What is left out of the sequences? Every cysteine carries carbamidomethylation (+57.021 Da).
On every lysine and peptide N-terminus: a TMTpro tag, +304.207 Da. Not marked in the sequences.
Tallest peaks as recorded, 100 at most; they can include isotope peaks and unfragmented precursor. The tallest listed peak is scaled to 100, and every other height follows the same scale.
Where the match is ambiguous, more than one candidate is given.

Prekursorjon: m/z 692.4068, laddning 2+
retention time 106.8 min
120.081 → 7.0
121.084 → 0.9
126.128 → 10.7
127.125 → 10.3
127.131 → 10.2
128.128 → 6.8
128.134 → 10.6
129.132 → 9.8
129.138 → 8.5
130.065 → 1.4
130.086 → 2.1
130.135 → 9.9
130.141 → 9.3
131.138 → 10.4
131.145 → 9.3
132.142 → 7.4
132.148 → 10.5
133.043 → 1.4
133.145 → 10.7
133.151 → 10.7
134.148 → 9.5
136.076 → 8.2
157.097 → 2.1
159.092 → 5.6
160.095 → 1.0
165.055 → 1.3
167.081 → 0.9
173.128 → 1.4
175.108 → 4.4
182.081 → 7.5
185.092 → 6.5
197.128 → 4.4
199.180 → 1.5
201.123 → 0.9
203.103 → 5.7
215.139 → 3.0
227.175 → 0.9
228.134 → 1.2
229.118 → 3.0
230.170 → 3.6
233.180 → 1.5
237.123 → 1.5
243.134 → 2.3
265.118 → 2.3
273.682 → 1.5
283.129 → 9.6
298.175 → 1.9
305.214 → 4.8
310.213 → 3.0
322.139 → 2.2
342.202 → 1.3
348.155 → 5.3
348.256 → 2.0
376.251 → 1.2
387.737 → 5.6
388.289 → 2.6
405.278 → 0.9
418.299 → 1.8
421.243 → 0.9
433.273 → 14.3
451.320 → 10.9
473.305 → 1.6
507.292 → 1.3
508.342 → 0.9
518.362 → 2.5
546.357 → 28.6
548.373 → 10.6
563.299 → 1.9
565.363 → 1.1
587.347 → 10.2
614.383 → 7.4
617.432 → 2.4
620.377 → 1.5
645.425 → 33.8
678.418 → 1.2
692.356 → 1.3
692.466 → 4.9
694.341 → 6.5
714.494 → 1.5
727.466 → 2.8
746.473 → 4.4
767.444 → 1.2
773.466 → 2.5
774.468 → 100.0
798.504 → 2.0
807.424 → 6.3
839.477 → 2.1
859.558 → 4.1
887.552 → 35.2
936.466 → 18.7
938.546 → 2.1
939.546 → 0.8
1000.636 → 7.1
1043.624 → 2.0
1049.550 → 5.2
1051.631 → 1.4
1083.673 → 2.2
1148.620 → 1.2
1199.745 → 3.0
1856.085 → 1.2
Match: QIVEILTTY
Match probability: 99%
Calculated monoisotopic mass: 1382.7982 Da; Mass error: +0.6 ppm; Explained intensity: 72%; Backbone bonds with an ion: 8 of 8; Protein: MICOS complex subunit MIC60 (Immt, A0A8I6A9C1); Species: Rattus norvegicus; Neutral mass: 1382.799 Da; Order not shown by the fragments: none
Assignments: [(182.081, "y1"), (283.129, "y2"), (433.273, "b1"), (546.357, "b2"), (645.425, "b3"), (774.468, "b4"), (887.552, "b5"), (1000.636, "b6"), (265.118, "y2-H2O"), (1083.673, "b7-H2O"), (405.278, "a1"), (518.362, "a2"), (617.432, "a3"), (746.473, "a4"), (859.558, "a5"), (175.108, "internal TT-CO"), (185.092, "internal TT-H2O"), (197.128, "internal LT-H2O"), (199.180, "internal IL-CO"), (201.123, "internal VE-CO"), (203.103, "internal TT"), (215.139, "internal LT"), (227.175, "internal IL"), (229.118, "internal VE"), (243.134, "internal EI"), (342.202, "internal IVE"), (136.076, "imm Y"), (305.214, "whole tag"), (126.128, "tag reporter"), (127.125, "tag reporter"), (127.131, "tag reporter"), (128.128, "tag reporter"), (128.134, "tag reporter"), (129.132, "tag reporter"), (129.138, "tag reporter"), (130.135, "tag reporter"), (130.141, "tag reporter"), (131.138, "tag reporter"), (131.145, "tag reporter"), (132.142, "tag reporter"), (132.148, "tag reporter"), (133.145, "tag reporter"), (133.151, "tag reporter"), (134.148, "tag reporter")]

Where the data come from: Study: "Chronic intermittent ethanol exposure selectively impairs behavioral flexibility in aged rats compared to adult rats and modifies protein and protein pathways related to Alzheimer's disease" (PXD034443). Species: Rattus norvegicus. Sample conditions: material: hippocampus; time: young adult (8 weeks old at start); tmt mix: ethanol gavage and water gavage rats; fraction: 8. Proteins were digested with trypsin. The instrument in this experiment was Q Exactive HF.